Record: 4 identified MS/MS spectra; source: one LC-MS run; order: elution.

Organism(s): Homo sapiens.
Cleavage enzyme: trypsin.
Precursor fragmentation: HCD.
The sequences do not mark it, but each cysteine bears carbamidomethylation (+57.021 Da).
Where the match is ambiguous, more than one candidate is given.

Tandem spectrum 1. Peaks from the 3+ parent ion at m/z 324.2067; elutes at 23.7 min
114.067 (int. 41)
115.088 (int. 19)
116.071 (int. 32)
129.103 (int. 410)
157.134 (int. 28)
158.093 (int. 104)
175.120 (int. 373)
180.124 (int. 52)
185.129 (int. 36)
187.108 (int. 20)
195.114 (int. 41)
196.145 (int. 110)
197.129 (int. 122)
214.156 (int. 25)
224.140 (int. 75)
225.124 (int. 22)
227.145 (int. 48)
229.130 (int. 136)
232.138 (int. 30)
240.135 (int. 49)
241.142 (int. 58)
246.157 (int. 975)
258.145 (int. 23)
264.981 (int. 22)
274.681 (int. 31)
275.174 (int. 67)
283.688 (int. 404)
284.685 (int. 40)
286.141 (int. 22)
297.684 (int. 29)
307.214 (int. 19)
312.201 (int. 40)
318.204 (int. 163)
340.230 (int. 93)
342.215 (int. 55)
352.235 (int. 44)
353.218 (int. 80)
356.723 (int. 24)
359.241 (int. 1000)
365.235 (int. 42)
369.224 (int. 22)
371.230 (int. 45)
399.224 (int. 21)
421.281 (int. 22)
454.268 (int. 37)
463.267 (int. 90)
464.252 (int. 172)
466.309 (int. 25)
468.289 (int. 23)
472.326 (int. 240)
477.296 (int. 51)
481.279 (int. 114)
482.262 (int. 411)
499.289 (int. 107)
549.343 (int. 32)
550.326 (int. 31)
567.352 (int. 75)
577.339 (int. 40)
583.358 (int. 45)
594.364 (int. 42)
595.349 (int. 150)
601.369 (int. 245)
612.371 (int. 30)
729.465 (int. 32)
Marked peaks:
175.120 → y(1)+
246.157 → y(2)+
359.241 → y(3)+
180.124 → y(3)++
472.326 → y(4)+
601.369 → y(5)+
729.465 → y(6)+
365.235 → y(6)++
499.289 → b(4)+
612.371 → b(5)+
158.093 → y(1)-NH3+
229.130 → y(2)-NH3+
342.215 → y(3)-NH3+
583.358 → y(5)-H2O+
356.723 → y(6)-NH3++
224.140 → b(2)-H2O+
225.124 → b(2)-NH3+
352.235 → b(3)-H2O+
353.218 → b(3)-NH3+
481.279 → b(4)-H2O+
482.262 → b(4)-NH3+
241.142 → b(4)-H2O++
594.364 → b(5)-H2O+
595.349 → b(5)-NH3+
297.684 → b(5)-H2O++
214.156 → a(2)+
318.204 → precursor-H2O+++
157.134 → internal LA-CO
185.129 → internal LA
240.135 → internal KE-H2O
258.145 → internal KE
371.230 → internal LKE
Candidate: QLKEILAR (prob. 0.99)
Mass error: +1.2 ppm; Cleavages seen: 6 of 7

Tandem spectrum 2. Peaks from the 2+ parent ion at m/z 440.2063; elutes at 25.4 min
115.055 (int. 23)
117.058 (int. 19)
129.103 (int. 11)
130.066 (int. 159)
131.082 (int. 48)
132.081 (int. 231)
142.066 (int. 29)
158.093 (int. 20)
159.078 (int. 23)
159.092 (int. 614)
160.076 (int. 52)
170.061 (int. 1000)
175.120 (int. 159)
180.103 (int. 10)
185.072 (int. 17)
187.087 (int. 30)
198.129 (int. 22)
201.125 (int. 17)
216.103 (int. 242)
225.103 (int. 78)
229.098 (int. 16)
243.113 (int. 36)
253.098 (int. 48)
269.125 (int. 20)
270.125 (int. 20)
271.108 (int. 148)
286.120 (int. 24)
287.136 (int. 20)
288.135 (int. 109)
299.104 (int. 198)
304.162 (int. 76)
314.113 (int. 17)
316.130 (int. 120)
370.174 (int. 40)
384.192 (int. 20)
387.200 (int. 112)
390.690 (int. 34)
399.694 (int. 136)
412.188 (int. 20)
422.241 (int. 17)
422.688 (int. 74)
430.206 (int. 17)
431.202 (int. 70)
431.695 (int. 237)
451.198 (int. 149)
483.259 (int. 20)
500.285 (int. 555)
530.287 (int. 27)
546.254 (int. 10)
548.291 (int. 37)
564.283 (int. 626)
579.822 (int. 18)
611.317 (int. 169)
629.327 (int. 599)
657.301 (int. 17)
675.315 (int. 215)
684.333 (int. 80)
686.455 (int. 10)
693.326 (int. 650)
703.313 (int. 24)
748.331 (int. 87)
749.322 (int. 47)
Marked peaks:
175.120 → y(1)+
304.162 → y(2)+
451.198 → y(3)+
564.283 → y(4)+
693.326 → y(5)+
316.130 → b(2)+
158.093 → y(1)-NH3+
287.136 → y(2)-NH3+
387.200 → y(3)-CH4SO+
500.285 → y(4)-CH4SO+
629.327 → y(5)-CH4SO+
675.315 → y(5)-H2O+
288.135 → a(2)+
431.202 → precursor-H2O++
431.695 → precursor-NH3++
159.092 → imm W
Candidate: WELM[Oxidation]ER (prob. 0.99)
Mass error: +2.7 ppm; Cleavages seen: 5 of 5

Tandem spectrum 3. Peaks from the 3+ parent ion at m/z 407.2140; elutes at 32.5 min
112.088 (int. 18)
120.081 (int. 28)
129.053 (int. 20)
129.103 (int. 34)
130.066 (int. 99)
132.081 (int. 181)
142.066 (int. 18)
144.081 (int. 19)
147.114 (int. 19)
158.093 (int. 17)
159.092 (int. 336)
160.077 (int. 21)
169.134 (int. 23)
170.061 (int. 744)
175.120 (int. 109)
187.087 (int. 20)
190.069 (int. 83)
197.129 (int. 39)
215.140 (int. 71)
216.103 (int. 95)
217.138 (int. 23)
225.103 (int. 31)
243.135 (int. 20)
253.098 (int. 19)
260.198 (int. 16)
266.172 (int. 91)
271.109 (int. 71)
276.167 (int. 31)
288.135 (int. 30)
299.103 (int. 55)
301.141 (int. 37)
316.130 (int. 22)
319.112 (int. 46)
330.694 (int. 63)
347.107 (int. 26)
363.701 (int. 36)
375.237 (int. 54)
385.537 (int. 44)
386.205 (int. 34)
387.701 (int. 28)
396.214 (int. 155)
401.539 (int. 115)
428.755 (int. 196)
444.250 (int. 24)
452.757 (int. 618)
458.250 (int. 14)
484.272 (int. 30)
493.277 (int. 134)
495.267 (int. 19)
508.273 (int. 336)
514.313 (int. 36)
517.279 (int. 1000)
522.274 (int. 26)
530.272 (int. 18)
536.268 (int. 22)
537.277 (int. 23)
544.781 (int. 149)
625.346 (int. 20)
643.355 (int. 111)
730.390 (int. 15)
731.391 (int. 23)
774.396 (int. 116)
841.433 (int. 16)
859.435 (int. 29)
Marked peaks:
175.120 → y(1)+
276.167 → y(2)+
375.237 → y(3)+
266.172 → y(4)++
330.694 → y(5)++
396.214 → y(6)++
452.757 → y(7)++
517.279 → y(8)++
316.130 → b(2)+
158.093 → y(1)-NH3+
514.313 → y(4)-NH3+
643.355 → y(5)-NH3+
774.396 → y(6)-NH3+
387.701 → y(6)-NH3++
508.273 → y(8)-H2O++
288.135 → a(2)+
401.539 → precursor-NH3+++
215.140 → internal EL-CO
243.135 → internal EL
112.088 → imm R-NH3
159.092 → imm W
Candidate: WELMERVTR (prob. 0.99)
Mass error: +1.8 ppm; Cleavages seen: 8 of 8

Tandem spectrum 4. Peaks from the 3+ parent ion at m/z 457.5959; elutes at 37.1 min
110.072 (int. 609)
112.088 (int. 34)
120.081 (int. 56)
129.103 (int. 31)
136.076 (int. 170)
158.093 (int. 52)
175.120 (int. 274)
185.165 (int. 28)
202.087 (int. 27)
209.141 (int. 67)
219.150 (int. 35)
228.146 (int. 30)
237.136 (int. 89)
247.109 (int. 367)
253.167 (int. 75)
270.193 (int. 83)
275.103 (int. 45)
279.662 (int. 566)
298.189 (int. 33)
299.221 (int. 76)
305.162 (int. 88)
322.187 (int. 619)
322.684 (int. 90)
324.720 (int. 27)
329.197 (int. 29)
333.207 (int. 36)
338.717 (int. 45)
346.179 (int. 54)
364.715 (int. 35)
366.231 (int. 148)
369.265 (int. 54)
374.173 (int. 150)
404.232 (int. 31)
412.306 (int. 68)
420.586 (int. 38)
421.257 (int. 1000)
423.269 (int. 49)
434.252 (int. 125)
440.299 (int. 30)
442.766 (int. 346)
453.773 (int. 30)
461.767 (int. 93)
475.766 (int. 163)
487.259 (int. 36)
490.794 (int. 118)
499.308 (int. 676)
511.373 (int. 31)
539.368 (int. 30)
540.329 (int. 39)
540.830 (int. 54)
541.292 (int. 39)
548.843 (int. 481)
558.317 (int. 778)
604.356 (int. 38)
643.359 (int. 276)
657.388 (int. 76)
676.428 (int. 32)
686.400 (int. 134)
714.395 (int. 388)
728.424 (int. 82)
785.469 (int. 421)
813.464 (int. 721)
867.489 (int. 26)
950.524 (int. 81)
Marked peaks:
175.120 → y(1)+
322.187 → y(2)+
421.257 → y(3)+
558.317 → y(4)+
279.662 → y(4)++
657.388 → y(5)+
329.197 → y(5)++
728.424 → y(6)+
364.715 → y(6)++
442.766 → y(7)++
499.308 → y(8)++
333.207 → y(8)+++
548.843 → y(9)++
366.231 → y(9)+++
420.586 → y(10)+++
275.103 → b(2)+
374.173 → b(3)+
487.259 → b(4)+
643.359 → b(5)+
714.395 → b(6)+
813.464 → b(7)+
950.524 → b(8)+
475.766 → b(8)++
158.093 → y(1)-NH3+
305.162 → y(2)-NH3+
404.232 → y(3)-NH3+
541.292 → y(4)-NH3+
434.252 → y(7)-NH3++
490.794 → y(8)-NH3++
540.329 → y(9)-NH3++
247.109 → a(2)+
346.179 → a(3)+
686.400 → a(6)+
785.469 → a(7)+
209.141 → internal VH-CO
228.146 → internal RA
237.136 → internal VH
270.193 → internal IR
369.265 → internal VIR
440.299 → internal VIRA
110.072 → imm H
112.088 → imm R-NH3
120.081 → imm F
136.076 → imm Y
Candidate: [Gln->pyro-Glu]-QYVIRAVHVFR (prob. 0.99)
Mass error: +2.9 ppm; Cleavages seen: 10 of 10